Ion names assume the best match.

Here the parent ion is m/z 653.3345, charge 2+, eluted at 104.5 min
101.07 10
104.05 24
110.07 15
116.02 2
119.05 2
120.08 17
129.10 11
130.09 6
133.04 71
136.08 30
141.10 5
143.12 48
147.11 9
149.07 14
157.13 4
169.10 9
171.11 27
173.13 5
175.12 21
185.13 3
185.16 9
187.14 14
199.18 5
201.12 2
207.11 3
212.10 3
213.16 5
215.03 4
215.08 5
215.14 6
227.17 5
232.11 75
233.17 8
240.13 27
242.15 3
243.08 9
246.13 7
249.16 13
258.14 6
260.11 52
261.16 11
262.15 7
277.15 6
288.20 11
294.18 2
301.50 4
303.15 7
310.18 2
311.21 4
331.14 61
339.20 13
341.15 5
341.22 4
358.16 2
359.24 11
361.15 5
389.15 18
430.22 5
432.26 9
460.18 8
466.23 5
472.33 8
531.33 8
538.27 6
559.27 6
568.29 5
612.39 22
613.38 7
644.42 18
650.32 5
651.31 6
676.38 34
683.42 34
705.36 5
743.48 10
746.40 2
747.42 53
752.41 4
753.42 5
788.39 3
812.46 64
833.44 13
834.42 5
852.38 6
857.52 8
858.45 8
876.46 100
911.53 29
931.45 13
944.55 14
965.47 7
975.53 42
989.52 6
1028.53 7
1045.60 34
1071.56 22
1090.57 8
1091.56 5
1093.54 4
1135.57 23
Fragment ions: {"y1 +R": 175.12, "y2 +L": 288.20, "y3 +A": 359.24, "y4 +I": 472.33, "y6 +GM(ox)": 676.38, "y7 +A": 747.42, "y8 +E": 876.46, "y9 +V": 975.53, "y10 +C(cam)": 1135.57, "y10²⁺": 568.29, "b2 +AV": 171.11, "b3 +C(cam)": 331.14, "b4 +V": 430.22, "y6-CH4SO": 612.39, "y7-CH4SO": 683.42, "y8-CH4SO": 812.46, "y8-H2O": 858.45, "y9-CH4SO": 911.53, "y10-CH4SO": 1071.56, "a2": 143.12, "a3": 303.15, "internal C(cam)VE": 389.15, "M immonium": 104.05, "C(cam) immonium": 133.04}
Top candidate: AVC(cam)VEAGM(ox)IALR
Match probability: 85%
Also possible: AVC(cam)VEAGM(ox)LALR (15%)
I/L variants: identical fragment masses.
Chemical formula: C54H96N16O17S2
Precursor error: -2.8 ppm
Explained intensity: 51%
Bond coverage: 9 of 11
Order not fixed by the main ion series: A1-V2, G7-M8

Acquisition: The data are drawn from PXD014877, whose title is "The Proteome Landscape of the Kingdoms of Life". Proteins were proteolysed with trypsin. Tandem mass spectra were obtained on Q Exactive by means of HCD fragmentation.